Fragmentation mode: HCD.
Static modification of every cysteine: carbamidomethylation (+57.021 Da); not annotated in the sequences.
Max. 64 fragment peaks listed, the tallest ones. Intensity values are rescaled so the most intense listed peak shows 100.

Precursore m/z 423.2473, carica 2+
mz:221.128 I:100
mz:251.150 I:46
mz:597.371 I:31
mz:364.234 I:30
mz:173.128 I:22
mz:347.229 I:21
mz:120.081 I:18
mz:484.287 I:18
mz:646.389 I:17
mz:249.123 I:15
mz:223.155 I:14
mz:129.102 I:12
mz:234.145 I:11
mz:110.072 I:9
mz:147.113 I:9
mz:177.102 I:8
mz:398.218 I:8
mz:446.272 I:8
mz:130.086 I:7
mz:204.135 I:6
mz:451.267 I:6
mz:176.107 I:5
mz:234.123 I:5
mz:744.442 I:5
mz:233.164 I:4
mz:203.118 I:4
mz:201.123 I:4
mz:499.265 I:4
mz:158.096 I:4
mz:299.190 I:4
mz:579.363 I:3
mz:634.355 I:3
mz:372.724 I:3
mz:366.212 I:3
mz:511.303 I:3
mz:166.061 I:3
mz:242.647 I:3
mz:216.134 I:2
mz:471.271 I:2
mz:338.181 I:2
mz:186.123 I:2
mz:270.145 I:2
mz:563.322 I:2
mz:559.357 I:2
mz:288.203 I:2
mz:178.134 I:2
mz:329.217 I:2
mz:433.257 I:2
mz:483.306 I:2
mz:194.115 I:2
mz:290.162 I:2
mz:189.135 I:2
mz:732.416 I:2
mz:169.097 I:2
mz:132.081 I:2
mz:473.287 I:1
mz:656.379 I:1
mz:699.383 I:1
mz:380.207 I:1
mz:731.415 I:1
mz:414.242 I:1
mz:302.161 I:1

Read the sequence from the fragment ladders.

The precursor ion (m/z 423.2473, charge 2+) has a neutral mass of 844.480 Da.

The y-ion series, read from the C-terminus, with a start of 19.018 (water plus a proton):
y1 147.113: +128.095 = K
y2 234.145: +87.032 = S
y3 347.229: +113.084 = L/I
y4 484.287: +137.058 = H
y5 597.371: +113.084 = L/I
y6 744.442: +147.071 = F
Beyond the last y ion, up to the whole peptide (MH+): 101.05 = T

b series, N-terminal end first, starting from the mass of a proton (1.007):
b2 249.123: +248.116 = perhaps F + T (order unknown)
b4 499.265: +250.142 = perhaps H + L/I (order unknown)
b6 699.383: +200.118 = perhaps L/I + S, or T + V (order unknown)
Step from the last b ion to MH+ less water: 128.09 = K

The peptide assignment is TFLHISK, for which the calculated mass is 844.481 Da. The steps do not tell L from I, so the letters chosen there are not shown by the ladders.

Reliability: 99%
Interpreted peaks: 110.072 -> Imm-H, 120.081 -> Imm-F, 129.102 -> y1-H2O, 130.086 -> y1-NH3, 147.113 -> y1, 173.128 -> internal-IS-CO, 201.123 -> internal-IS, 216.134 -> y2-H2O, 221.128 -> a2, 223.155 -> internal-LH-CO, 234.145 -> y2, 242.647 -> y4^2+, 249.123 -> b2, 251.150 -> internal-LH, 299.190 -> y5^2+, 329.217 -> y3-H2O, 338.181 -> internal-HIS, 347.229 -> y3, 364.234 -> internal-LHI, 372.724 -> y6^2+, 398.218 -> internal-FLH, 414.242 -> parent-H2O^2+, 451.267 -> internal-LHIS, 471.271 -> a4, 484.287 -> y4, 499.265 -> b4, 511.303 -> internal-FLHI, 579.363 -> y5-H2O, 597.371 -> y5, 699.383 -> b6, 744.442 -> y6